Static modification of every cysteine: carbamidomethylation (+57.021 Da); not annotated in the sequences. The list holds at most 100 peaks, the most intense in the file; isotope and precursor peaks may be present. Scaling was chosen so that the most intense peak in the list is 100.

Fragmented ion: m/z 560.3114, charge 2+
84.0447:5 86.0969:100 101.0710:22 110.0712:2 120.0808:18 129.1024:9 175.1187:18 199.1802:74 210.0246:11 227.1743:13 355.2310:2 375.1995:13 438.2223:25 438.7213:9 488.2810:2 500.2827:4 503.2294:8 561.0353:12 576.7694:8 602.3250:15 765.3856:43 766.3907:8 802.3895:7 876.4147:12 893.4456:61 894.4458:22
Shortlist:
1. LIQYNLAER: almost certain
Mass error: -0.1 ppm
Intensity explained: 86%
Backbone bonds with an ion: 6 of 8
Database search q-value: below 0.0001
Protein's organism: Pseudomonas putida
Neutral mass: 1118.608 Da
Order taken from the database: A7-E8
Ion assignments:
mz,ion
86.0969,imm. L/I
199.1802,a2
893.4456,y7
765.3856,y6
438.2223,y7-H2O++
101.0710,imm. Q
894.4458,y7 isotope
175.1187,y1
602.3250,y5
227.1743,b2
375.1995,y3
876.4147,y7-NH3
438.7213,y7-H2O++ isotope
766.3907,y6 isotope
84.0447,imm. E-H2O
500.2827,b4-H2O
355.2310,b3
488.2810,y4

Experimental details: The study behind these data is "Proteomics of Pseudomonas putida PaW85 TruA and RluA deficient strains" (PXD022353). organism=Pseudomonas putida KT2440. Sample conditions: strain: PaW85 (KT2440 isogenic); material: whole cells; genotype: wild type; medium: M9 glucose + casamino acids; time: mid-log phase. Enzyme: trypsin. Instrument: LTQ Orbitrap XL.